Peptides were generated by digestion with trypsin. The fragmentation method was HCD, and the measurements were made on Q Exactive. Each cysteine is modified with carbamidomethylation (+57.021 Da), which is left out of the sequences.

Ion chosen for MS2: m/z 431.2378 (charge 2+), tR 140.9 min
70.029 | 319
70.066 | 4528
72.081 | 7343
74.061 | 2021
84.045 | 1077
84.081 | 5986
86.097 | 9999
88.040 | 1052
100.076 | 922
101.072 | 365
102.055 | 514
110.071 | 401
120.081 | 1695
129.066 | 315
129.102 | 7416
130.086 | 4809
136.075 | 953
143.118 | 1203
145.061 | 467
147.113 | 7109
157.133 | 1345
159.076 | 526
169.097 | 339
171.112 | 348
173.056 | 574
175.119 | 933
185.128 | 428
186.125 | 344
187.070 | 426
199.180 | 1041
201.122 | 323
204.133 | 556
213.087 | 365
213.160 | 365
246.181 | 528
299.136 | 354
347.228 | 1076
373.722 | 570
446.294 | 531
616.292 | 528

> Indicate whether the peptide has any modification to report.
No, there is none to report.

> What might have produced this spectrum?
DGDKVTVK (prob. 99%)

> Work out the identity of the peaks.
129.10 is y1-H2O, 72.08 is imm V, 147.11 is y1, 84.08 is imm K-NH3, 130.09 is y1-NH3, 74.06 is imm T, 347.23 is y3, 88.04 is a1, 173.06 is b2, 373.72 is y7^2+, 446.29 is y4, 246.18 is y2, 616.29 is b6, 145.06 is a2